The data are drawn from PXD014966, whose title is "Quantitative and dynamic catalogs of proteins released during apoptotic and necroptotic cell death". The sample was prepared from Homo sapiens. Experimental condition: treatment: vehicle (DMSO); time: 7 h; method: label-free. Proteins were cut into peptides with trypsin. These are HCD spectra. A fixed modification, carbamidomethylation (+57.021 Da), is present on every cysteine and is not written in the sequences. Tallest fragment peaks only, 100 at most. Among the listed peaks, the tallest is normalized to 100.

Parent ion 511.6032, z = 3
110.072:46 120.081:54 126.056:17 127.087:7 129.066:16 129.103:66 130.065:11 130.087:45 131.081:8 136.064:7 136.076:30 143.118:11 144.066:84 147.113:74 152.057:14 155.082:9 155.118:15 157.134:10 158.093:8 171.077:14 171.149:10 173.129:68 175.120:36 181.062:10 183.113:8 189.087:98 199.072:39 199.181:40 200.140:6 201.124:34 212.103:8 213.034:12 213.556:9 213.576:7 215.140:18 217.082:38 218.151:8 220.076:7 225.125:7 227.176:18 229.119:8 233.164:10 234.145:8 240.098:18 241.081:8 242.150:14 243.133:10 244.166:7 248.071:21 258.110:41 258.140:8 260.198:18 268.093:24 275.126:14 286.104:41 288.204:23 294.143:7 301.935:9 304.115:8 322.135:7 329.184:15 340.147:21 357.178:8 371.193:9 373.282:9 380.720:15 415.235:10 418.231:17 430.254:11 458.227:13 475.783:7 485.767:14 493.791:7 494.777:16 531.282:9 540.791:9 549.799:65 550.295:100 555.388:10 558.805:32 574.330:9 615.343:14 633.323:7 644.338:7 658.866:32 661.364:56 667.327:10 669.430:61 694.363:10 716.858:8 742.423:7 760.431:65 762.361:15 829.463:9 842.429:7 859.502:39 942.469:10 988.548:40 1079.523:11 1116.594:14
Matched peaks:
y1-H2O: 129.10
y1-NH3: 130.09
y1: 147.11
int(SI-CO): 173.13
int(SI-H2O): 183.11
a2: 189.09
b2-H2O: 199.07
int(SI): 201.12
b2: 217.08
int(EV): 229.12
y2: 234.15
int(QE-H2O): 240.10
int(IQ): 242.15
int(QE): 258.11
b3-H2O: 286.10
b3: 304.12
int(SIQ): 329.18
int(QEV): 357.18
int(IQE): 371.19
y7++: 380.72
y4: 418.23
y8++: 430.25
int(SIQE): 458.23
y9-H2O++: 485.77
y9++: 494.78
y10-H2O++: 549.80
y10-NH3++: 550.30
y10++: 558.81
y5: 574.33
y11++: 615.34
y6-NH3: 644.34
y12++: 658.87
y6: 661.36
y7-H2O: 742.42
y7: 760.43
y8: 859.50
y9: 988.55
y10: 1116.59
Putative peptide: DTSIQEVVSRPSSK - 0.99
Formula: C63H109N19O25
Monoisotopic mass: 1531.7842 Da
Precursor mass error: +2.3 ppm
Explained intensity: 56%
Bonds covered: 11 of 13
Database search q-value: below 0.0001
Order not fixed by the main ion series: D1-T2, P11-S12